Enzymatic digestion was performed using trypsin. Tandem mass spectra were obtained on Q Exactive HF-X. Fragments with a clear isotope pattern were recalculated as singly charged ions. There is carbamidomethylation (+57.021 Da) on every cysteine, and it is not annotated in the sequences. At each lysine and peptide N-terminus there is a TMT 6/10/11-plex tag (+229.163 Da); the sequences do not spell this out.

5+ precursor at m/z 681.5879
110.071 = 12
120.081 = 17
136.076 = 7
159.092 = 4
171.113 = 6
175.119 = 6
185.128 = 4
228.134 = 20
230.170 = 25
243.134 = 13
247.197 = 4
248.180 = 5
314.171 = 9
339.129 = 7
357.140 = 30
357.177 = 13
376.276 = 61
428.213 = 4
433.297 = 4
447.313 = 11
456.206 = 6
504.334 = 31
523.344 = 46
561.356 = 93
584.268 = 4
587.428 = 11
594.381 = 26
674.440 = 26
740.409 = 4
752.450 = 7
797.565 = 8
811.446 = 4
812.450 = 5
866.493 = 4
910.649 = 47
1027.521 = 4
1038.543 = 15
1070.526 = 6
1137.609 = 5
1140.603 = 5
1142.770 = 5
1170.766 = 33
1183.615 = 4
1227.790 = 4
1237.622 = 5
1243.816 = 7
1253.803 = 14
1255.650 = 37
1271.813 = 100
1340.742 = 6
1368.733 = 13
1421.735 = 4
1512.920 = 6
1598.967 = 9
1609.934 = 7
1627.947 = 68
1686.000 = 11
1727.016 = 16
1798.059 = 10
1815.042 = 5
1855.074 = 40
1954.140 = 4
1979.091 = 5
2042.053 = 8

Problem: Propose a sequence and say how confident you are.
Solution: KPLLPYTPGSDVAGVIEAVGDNASAFK - 0.99

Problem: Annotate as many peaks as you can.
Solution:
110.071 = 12 unassigned
120.081 = 17 immonium F
136.076 = 7 immonium Y
159.092 = 4 unassigned
171.113 = 6 internal VA
175.119 = 6 unassigned
185.128 = 4 unassigned
228.134 = 20 internal VAG
230.170 = 25 whole tag
243.134 = 13 internal IE
247.197 = 4 unassigned
248.180 = 5 unassigned
314.171 = 9 internal IEA
339.129 = 7 unassigned
357.140 = 30 internal PGSD
357.177 = 13 internal EAVG
376.276 = 61 y1
428.213 = 4 unassigned
433.297 = 4 unassigned
447.313 = 11 b4-NH3^2+
456.206 = 6 internal PGSDV
504.334 = 31 unassigned
523.344 = 46 y2
561.356 = 93 unassigned
584.268 = 4 unassigned
587.428 = 11 b1
594.381 = 26 y3
674.440 = 26 unassigned
740.409 = 4 unassigned
752.450 = 7 y5
797.565 = 8 b3
811.446 = 4 unassigned
812.450 = 5 unassigned
866.493 = 4 y6
910.649 = 47 b4
1027.521 = 4 unassigned
1038.543 = 15 y8
1070.526 = 6 unassigned
1137.609 = 5 y9
1140.603 = 5 unassigned
1142.770 = 5 a6
1170.766 = 33 b6
1183.615 = 4 unassigned
1227.790 = 4 unassigned
1237.622 = 5 unassigned
1243.816 = 7 a7
1253.803 = 14 b7-H2O
1255.650 = 37 unassigned
1271.813 = 100 b7
1340.742 = 6 unassigned
1368.733 = 13 unassigned
1421.735 = 4 unassigned
1512.920 = 6 b10
1598.967 = 9 unassigned
1609.934 = 7 b11-H2O
1627.947 = 68 b11
1686.000 = 11 unassigned
1727.016 = 16 b12
1798.059 = 10 b13
1815.042 = 5 unassigned
1855.074 = 40 b14
1954.140 = 4 b15
1979.091 = 5 unassigned
2042.053 = 8 unassigned

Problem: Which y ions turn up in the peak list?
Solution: y1, y2, y3, y5, y6, y8 and y9.

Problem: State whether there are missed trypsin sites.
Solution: None present.

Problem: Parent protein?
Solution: Quinone oxidoreductase (CRYZ, Q08257), residues 62 to 88.